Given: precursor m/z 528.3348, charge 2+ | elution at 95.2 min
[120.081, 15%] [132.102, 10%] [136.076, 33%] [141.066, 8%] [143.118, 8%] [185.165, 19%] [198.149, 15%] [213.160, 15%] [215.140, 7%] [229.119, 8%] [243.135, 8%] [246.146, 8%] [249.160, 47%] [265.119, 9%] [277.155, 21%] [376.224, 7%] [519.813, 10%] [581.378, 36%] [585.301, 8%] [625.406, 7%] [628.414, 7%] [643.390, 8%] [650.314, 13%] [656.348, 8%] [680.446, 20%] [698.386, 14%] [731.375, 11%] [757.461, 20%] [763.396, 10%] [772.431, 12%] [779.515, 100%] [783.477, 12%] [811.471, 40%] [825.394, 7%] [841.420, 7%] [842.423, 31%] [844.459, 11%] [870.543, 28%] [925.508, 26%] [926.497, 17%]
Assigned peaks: 132.102 y1 +L, 581.378 y5, 680.446 y6 +V, 779.515 y7 +V, 277.155 b2 +YI, 376.224 b3 +V, 249.160 a2, 185.165 int. IV-28, 213.160 int. IV, 136.076 Y immonium
Interpretation: YIVVPRVPL (very strong)
Molecular formula: C52H86N12O11 | Mass error: +1.1 ppm | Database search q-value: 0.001 | Taxon: Homo sapiens | Residues whose order the peaks leave open: Y1-I2, P5-P8

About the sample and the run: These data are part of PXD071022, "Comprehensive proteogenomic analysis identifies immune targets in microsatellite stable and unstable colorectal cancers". Source organism: Homo sapiens. Sample conditions: material: primary tumor tissue (colon); clinical group: colorectal adenocarcinoma; extract: HLA class I peptides (W6/32 immunoprecipitation). Note that the peptides were measured with no protease digestion. Mass spectrometer: Orbitrap Ascend.